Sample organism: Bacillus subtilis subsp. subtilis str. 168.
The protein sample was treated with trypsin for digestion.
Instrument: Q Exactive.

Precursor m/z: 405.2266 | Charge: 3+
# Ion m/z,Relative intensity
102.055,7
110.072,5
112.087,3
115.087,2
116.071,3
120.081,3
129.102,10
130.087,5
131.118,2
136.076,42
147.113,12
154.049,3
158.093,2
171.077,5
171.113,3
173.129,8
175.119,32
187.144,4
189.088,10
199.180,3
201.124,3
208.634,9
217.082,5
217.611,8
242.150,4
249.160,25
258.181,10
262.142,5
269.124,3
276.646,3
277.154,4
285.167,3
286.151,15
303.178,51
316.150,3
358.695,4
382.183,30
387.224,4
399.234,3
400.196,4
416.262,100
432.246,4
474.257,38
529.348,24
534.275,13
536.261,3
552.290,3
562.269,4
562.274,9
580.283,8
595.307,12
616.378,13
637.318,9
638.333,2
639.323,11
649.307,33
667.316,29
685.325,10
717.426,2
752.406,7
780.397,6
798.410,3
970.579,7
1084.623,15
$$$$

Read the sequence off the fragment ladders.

At charge 3+, a precursor m/z of 405.2266 gives a neutral mass of 1212.658 Da.

We read the y series from the C-terminus, starting from water plus a proton (19.018):
y1 175.119: +156.101 = R
y2 303.178: +128.059 = Q
y3 416.262: +113.084 = L/I
y4 529.348: +113.086 = L/I
y5 616.378: +87.030 = S
y6 717.426: +101.048 = T
y8 970.579: +253.153 = a gap consistent with P + R
y9 1084.623: +114.044 = N
Mass difference, last y ion to MH+: 129.04 = E

With a proton (1.007) as the starting point, the b ladder from the N-terminus reads:
b 400.196: +399.189 = a gap of unknown composition
b 685.325: +285.129 = a gap consistent with E + R, or V + W
b 798.410: +113.085 = L/I
Between the last b ion and the whole peptide (MH+ - H2O): 397.24 = a gap of unknown composition

b 400.196 plus y 970.579 differs from the neutral mass plus two protons by 156.10 = R
b 400.196 plus y 717.426 differs from the neutral mass plus two protons by 97.05 = P

The match is ENRPTSIIQR (calculated mass 1212.657 Da). Note that the steps do not separate L from I.

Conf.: secure
Matched peaks: {"a1": 102.055, "Imm-R-NH3": 112.087, "y1-NH3": 158.093, "int. TS-H2O": 171.077, "int. SI-CO": 173.129, "y1": 175.119, "int. TS": 189.088, "int. SI": 201.124, "y3(2+)": 208.634, "int. IQ": 242.150, "y2-H2O": 285.167, "y2-NH3": 286.151, "y2": 303.178, "b3-H2O": 382.183, "y3-NH3": 399.234, "b3": 400.196, "y3": 416.262, "y4": 529.348, "b5-H2O": 580.283, "y5": 616.378, "b6-H2O": 667.316, "b6": 685.325, "y6": 717.426, "b7-H2O": 780.397, "b7": 798.410, "y8": 970.579, "y9": 1084.623}